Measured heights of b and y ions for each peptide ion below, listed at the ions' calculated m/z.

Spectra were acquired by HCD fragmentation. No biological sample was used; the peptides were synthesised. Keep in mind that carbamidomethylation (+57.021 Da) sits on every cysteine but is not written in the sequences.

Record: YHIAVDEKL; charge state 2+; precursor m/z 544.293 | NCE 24
132.102: 4 (y1)
260.197: 12 (y2)
301.130: 100 (b2)
350.177: 2 (b6^2)
389.239: 40 (y3)
414.214: 43 (b3)
462.761: 39 (y8^2)
478.745: 14 (b8^2)
485.251: 12 (b4)
504.266: 8 (y4)
584.319: 15 (b5)
603.335: 9 (y5)
674.372: 39 (y6)
699.346: 40 (b6)
787.456: 69 (y7)
828.389: 27 (b7)
924.515: 1 (y8)
956.484: 3 (b8)

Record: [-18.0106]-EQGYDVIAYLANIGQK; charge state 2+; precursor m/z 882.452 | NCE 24
147.113: 8 (y1)
275.171: 4 (y2)
297.119: 4 (b3)
332.193: 29 (y3)
445.277: 11 (y4)
460.183: 15 (b4)
559.320: 25 (y5)
575.210: 90 (b5)
630.357: 40 (y6)
674.278: 90 (b6)
743.441: 44 (y7)
787.362: 52 (b7)
858.399: 47 (b8)
906.504: 59 (y8)
977.541: 100 (y9)
1021.463: 17 (b9)
1090.625: 75 (y10)
1134.547: 9 (b10)
1189.694: 13 (y11)
1205.584: 6 (b11)
1304.721: 14 (y12)
1432.711: 13 (b13)

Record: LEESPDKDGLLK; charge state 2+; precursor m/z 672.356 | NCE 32
147.113: 37 (y1)
243.134: 100 (b2)
260.197: 26 (y2)
372.177: 19 (b3)
373.281: 1 (y3)
430.302: 29 (y4)
443.256: 33 (y8^2)
459.209: 8 (b4)
486.772: 33 (y9^2)
545.329: 16 (y5)
551.293: 21 (y10^2)
615.814: 26 (y11^2)
673.424: 24 (y6)
788.451: 12 (y7)
885.504: 91 (y8)
914.410: 7 (b8)
971.432: 11 (b9)
972.536: 48 (y9)
1084.516: 22 (b10)
1101.579: 47 (y10)
1197.600: 7 (b11)
1230.621: 7 (y11)

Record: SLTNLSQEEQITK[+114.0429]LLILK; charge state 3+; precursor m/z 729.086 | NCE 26
147.113: 8 (y1)
201.123: 48 (b2)
260.197: 17 (y2)
302.171: 15 (b3)
373.281: 14 (y3)
416.214: 11 (b4)
421.297: 1 (y6^2)
471.821: 8 (y7^2)
486.365: 9 (y4)
528.363: 5 (y8^2)
529.298: 15 (b5)
592.392: 2 (y9^2)
599.449: 7 (y5)
616.330: 3 (b6)
656.914: 3 (y10^2)
721.435: 8 (y11^2)
744.389: 2 (b7)
785.464: 10 (y12^2)
828.980: 95 (y13^2)
841.587: 7 (y6)
873.431: 1 (b8)
885.522: 32 (y14^2)
942.544: 36 (y15^2)
963.531: 1 (b16^2)
993.068: 100 (y16^2)
1002.474: 2 (b9)
1055.719: 8 (y8)
1130.532: 1 (b10)
1183.777: 5 (y9)
1312.820: 5 (y10)
1441.862: 3 (y11)
1656.953: 1 (y13)

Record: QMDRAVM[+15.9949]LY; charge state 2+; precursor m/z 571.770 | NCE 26
182.081: 39 (y1)
260.106: 5 (b2)
295.165: 50 (y2)
351.174: 5 (b6^2)
424.691: 100 (b7^2)
442.201: 17 (y3)
481.233: 23 (b8^2)
541.269: 1 (y4)
602.271: 5 (b5)
701.340: 25 (b6)
768.407: 3 (y6)
848.375: 53 (b7)
883.434: 16 (y7)
961.459: 17 (b8)
1014.475: 4 (y8)

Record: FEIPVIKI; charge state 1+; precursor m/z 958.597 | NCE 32
260.197: 63 (y2)
277.118: 100 (b2)
373.281: 32 (y3)
390.202: 28 (b3)
487.255: 29 (b4)
569.402: 96 (y5)
586.324: 53 (b5)
682.486: 15 (y6)
699.408: 13 (b6)

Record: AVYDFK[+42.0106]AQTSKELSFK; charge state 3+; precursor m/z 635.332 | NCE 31
147.113: 17 (y1)
171.113: 47 (b2)
294.181: 15 (y2)
334.176: 3 (b3)
381.213: 22 (y3)
470.261: 3 (y8^2)
494.297: 11 (y4)
534.290: 3 (y9^2)
569.809: 17 (y10^2)
596.271: 12 (b5)
623.340: 8 (y5)
654.862: 35 (y11^2)
728.396: 74 (y12^2)
751.435: 3 (y6)
785.909: 67 (y13^2)
838.467: 14 (y7)
867.441: 100 (y14^2)
916.975: 3 (y15^2)
939.515: 23 (y8)
1067.573: 23 (y9)
1138.610: 56 (y10)
1308.716: 4 (y11)

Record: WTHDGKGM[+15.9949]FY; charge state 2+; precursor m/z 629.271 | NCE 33
182.081: 42 (y1)
288.134: 25 (b2)
329.150: 62 (y2)
331.154: 2 (y5^2)
363.172: 47 (b6^2)
425.193: 25 (b3)
465.200: 7 (b8^2)
476.185: 5 (y3)
485.708: 100 (y8^2)
533.206: 4 (y4)
536.232: 39 (y9^2)
538.735: 8 (b9^2)
540.220: 15 (b4)
661.301: 7 (y5)
718.323: 32 (y6)
725.337: 27 (b6)
782.358: 12 (b7)
833.350: 60 (y7)
929.393: 12 (b8)
970.409: 48 (y8)
1071.456: 15 (y9)
1076.462: 4 (b9)

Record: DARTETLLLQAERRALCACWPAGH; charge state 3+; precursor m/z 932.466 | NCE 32
156.077: 100 (y1)
213.098: 50 (y2)
284.135: 10 (y3)
343.172: 15 (b3)
381.188: 85 (y4)
567.267: 15 (y5)
573.263: 15 (b5)
727.298: 5 (y6)
727.848: 70 (y12^2)
749.405: 10 (b13^2)
827.455: 15 (b14^2)
900.479: 20 (b8)
948.459: 10 (y16^2)
1005.001: 10 (y17^2)
1013.563: 5 (b9)
1061.543: 10 (y18^2)
1112.067: 15 (y19^2)
1176.589: 10 (y20^2)
1227.112: 35 (y21^2)
1341.701: 10 (b12)

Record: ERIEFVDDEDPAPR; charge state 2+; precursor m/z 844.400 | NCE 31
175.119: 8 (y1)
272.172: 3 (y2)
286.151: 2 (b2)
440.262: 100 (y4)
528.278: 2 (b4)
555.289: 2 (y5)
684.331: 4 (y6)
779.878: 2 (y13^2)
799.358: 4 (y7)
889.441: 6 (b7)
914.385: 1 (y8)
1004.468: 5 (b8)
1133.511: 1 (b9)
1160.522: 2 (y10)
1248.538: 31 (b10)

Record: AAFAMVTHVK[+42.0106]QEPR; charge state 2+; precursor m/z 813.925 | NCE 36
143.081: 7 (b2)
175.119: 14 (y1)
272.172: 74 (y2)
290.150: 79 (b3)
361.187: 45 (b4)
401.214: 4 (y3)
468.257: 13 (y7^2)
492.228: 6 (b5)
518.780: 14 (y8^2)
529.273: 11 (y4)
568.315: 5 (y9^2)
633.835: 7 (y10^2)
669.353: 4 (y11^2)
699.378: 46 (y5)
798.447: 42 (y6)
935.506: 55 (y7)
1036.553: 100 (y8)
1135.622: 67 (y9)
1266.662: 39 (y10)
1337.699: 23 (y11)

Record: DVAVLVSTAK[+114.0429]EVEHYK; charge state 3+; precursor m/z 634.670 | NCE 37
147.113: 18 (y1)
215.103: 100 (b2)
286.140: 78 (b3)
310.176: 26 (y2)
385.208: 10 (b4)
447.235: 33 (y3)
498.292: 3 (b5)
523.767: 9 (y7^2)
559.285: 18 (y8^2)
576.278: 26 (y4)
609.809: 15 (y9^2)
653.325: 39 (y10^2)
675.346: 20 (y5)
702.859: 22 (y11^2)
759.402: 9 (y12^2)
804.389: 34 (y6)
844.454: 6 (y14^2)
1046.526: 34 (y7)
1117.564: 26 (y8)
1218.611: 24 (y9)
1305.643: 61 (y10)
1404.712: 15 (y11)